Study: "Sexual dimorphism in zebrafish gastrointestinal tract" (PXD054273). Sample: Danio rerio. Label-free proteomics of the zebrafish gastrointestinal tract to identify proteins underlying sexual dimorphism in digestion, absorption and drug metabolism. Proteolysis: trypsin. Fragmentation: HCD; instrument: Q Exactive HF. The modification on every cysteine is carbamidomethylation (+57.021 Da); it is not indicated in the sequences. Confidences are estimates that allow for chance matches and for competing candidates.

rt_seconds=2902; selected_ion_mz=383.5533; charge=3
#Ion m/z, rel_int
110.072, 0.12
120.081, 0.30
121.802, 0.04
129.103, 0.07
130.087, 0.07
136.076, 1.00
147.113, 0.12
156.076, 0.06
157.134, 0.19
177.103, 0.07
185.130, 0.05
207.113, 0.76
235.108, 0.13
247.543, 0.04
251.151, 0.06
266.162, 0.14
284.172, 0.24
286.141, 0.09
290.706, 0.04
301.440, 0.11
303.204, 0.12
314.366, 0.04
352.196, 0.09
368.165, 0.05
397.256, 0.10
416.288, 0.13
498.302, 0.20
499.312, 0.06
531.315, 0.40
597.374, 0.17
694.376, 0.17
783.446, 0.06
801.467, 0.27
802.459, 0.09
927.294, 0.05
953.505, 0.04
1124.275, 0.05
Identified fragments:
y1 +K: 147.113
y2 +H: 284.172
y3 +L: 397.256
y4 +T: 498.302
y5 +V: 597.374
y7 +GF: 801.467
b2 +LA: 185.130
y1-H2O: 129.103
y1-NH3: 130.087
y2-H2O: 266.162
y7-H2O: 783.446
a2: 157.134
int AY-CO: 207.113
int AY: 235.108
int LH: 251.151
int TLH: 352.196
immonium H: 110.072
immonium F: 120.081
immonium Y: 136.076
Plausible peptides:
1) LAYGFVTLHK (0.99)
Modified residues: none
Molecular formula: C56H85N13O13
Calculated monoisotopic mass: 1147.6390 Da
Precursor mass error: -0.8 ppm
Explained intensity: 72%
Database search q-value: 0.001
Source protein: Beta-galactosidase-1-like protein precursor (glb1l, F1QXE8)
Neutral mass: 1147.638 Da